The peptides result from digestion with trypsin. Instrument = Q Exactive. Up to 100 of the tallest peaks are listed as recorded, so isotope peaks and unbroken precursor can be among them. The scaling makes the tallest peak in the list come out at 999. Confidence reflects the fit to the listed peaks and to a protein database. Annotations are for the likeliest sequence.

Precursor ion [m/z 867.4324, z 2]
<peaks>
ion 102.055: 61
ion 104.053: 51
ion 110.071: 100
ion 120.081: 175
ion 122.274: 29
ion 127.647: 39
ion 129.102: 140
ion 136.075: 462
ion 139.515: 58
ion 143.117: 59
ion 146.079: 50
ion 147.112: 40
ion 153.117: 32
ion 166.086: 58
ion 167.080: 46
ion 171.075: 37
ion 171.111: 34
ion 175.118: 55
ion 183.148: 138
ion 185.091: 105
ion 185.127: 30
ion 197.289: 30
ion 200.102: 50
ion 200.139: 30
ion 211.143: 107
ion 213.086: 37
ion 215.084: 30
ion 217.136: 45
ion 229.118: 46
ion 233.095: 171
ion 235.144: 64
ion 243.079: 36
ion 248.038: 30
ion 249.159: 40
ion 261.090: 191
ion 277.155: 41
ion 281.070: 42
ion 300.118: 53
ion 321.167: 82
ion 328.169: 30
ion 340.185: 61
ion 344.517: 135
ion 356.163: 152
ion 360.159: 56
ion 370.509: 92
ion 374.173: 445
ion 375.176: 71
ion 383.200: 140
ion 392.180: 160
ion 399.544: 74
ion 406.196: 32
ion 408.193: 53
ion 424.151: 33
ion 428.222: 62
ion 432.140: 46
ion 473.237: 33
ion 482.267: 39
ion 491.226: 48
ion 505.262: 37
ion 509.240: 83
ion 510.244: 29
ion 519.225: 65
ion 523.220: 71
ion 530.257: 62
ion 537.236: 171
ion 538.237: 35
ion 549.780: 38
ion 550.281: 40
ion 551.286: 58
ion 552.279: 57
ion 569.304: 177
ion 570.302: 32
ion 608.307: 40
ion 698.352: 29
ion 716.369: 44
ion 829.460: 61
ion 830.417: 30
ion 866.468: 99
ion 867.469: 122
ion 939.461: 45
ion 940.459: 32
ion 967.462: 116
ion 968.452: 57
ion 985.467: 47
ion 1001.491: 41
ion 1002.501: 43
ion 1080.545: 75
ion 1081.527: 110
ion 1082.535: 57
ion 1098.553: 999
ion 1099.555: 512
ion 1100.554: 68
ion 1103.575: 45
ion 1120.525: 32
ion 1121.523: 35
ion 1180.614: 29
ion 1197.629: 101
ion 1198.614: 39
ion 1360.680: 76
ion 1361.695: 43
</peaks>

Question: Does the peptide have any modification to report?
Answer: No reportable modification.

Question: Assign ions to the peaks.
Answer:
* 102.055 = a1
* 104.053 = M immonium
* 110.071 = H immonium
* 120.081 = F immonium
* 136.075 = Y immonium
* 229.118 = int DL
* 233.095 = a2
* 243.079 = b2-H2O
* 249.159 = int IY-CO
* 261.090 = b2
* 277.155 = int IY
* 356.163 = b3-H2O
* 374.173 = b3
* 375.176 = b3 iso1
* 383.200 = y3
* 408.193 = int MIY
* 482.267 = y4
* 509.240 = a4
* 510.244 = a4 iso1
* 519.225 = b4-H2O
* 530.257 = int PGDLF
* 537.236 = b4
* 538.237 = b4 iso1
* 549.780 = y10^2
* 550.281 = y10^2 iso1
* 551.286 = y5-H2O
* 552.279 = y5-NH3
* 569.304 = y5
* 570.302 = y5 iso1
* 698.352 = y6-H2O
* 716.369 = y6
* 829.460 = y7
* 1001.491 = y9
* 1002.501 = y9 iso1
* 1080.545 = y10-H2O
* 1081.527 = y10-NH3
* 1082.535 = y10-NH3 iso1
* 1098.553 = y10
* 1099.555 = y10 iso1
* 1100.554 = y10 iso2
* 1180.614 = y11-NH3
* 1197.629 = y11
* 1360.680 = y12
* 1361.695 = y12 iso1

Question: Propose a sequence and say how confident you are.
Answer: EMIYVPGDLFSVNHL
Estimated probability: 99%

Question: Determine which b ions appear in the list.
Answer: b2, b3 and b4.

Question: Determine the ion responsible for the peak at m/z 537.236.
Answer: m/z 537.236 = b4; the first 4 residues (EMIY), charge 1+.

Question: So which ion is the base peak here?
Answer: The peak at m/z 1098.553 comes from y10, that is, the last 10 residues (PGDLFSVNHL), charge 1+.

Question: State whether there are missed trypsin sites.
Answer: No site was missed.